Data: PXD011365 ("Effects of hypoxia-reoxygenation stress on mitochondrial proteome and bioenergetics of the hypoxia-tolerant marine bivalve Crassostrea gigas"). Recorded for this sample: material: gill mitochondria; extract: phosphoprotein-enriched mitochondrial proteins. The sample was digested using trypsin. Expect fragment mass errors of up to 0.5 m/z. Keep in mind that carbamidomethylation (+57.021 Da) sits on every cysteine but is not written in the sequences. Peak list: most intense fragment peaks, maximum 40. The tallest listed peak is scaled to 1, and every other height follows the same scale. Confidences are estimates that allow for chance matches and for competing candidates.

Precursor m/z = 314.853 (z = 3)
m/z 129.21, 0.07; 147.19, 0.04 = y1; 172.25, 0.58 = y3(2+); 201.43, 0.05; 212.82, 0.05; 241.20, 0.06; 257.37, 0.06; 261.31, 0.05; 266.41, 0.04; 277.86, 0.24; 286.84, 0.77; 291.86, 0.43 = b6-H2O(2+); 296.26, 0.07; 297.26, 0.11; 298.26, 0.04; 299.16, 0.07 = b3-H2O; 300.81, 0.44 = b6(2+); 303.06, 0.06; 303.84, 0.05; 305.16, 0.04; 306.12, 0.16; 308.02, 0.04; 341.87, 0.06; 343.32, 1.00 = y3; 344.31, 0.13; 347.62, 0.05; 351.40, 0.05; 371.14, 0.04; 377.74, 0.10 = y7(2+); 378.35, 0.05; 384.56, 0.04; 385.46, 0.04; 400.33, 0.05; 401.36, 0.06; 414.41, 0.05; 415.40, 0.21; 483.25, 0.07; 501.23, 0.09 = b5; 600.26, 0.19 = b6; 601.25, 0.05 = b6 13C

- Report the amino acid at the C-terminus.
  Residue: lysine (K).

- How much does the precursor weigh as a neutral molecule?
  The m/z less the proton mass (1.00728), all multiplied by 3, is 941.537 Da.

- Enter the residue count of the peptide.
  Length: 9 residues.

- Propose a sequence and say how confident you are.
  GMKPSVPVK
Confidence: high
Alternatives: none

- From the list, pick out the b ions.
  b5 and b6.